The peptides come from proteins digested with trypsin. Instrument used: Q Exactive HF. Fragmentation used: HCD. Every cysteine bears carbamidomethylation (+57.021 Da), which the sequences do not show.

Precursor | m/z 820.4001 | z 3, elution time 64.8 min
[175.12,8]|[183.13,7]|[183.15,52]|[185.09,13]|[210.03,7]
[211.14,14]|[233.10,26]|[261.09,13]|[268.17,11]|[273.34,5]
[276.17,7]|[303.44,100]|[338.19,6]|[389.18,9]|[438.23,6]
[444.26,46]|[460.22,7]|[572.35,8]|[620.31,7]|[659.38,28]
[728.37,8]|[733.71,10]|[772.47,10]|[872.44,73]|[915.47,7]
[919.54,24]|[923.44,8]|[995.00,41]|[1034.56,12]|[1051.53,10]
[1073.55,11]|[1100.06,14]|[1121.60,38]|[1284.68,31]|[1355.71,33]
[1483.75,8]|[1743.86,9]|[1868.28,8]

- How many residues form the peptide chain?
  It contains 22 residues.

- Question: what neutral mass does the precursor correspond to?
  It is 2458.178 Da, since (m/z − 1.00728) × 3 gives that value.

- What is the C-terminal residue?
  Arginine, symbol R.

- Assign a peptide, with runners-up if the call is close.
  * EMPLGSTPYQAYSDFLSKPTAR (prob. 0.99)

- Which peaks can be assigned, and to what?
  872.44 y15^2, 183.15 int. PL-CO, 444.26 y4, 995.00 y18^2, 1121.60 y10, 1355.71 y12, 1284.68 y11, 659.38 y6, 233.10 a2, 919.54 y8, 1100.06 y20^2, 211.14 int. PL, 261.09 b2, 1034.56 y9, 268.17 int. PLG, 733.71 y20^3, 772.47 y7, 1051.53 y19^2, 389.18 int. PYQ, 1743.86 y15, 1483.75 y13, 572.35 y5, 175.12 y1, 460.22 int. PYQA